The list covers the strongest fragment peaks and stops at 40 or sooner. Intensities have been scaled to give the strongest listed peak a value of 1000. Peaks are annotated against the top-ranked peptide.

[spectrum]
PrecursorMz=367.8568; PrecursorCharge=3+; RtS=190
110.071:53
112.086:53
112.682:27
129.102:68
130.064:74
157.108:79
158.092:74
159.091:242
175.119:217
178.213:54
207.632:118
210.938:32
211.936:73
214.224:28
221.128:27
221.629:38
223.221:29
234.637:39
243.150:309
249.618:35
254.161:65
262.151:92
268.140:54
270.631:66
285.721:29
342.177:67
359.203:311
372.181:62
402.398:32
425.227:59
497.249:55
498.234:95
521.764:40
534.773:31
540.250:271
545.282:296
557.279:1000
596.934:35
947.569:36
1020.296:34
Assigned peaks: 112.086 imm. R-NH3 | 157.108 b2 2+ | 158.092 y1-NH3 | 159.091 imm. W | 175.119 y1 | 221.629 b3 2+ | 262.151 y2 | 270.631 b4-NH3 2+ | 342.177 y3-NH3 | 359.203 y3 | 372.181 b5 2+ | 425.227 b3-NH3 | 540.250 b4-NH3 | 545.282 y4 | 557.279 b4
Best hit: RREDWPSR, 0.99
Precursor mass error: +0.9 ppm
Matched intensity: 67%
Cleavages seen: 6 of 7
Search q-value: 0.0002

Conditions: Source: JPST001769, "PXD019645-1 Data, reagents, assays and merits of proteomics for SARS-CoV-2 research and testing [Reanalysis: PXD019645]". Proteolysis: trypsin. Instrument of acquisition: Orbitrap Fusion Lumos.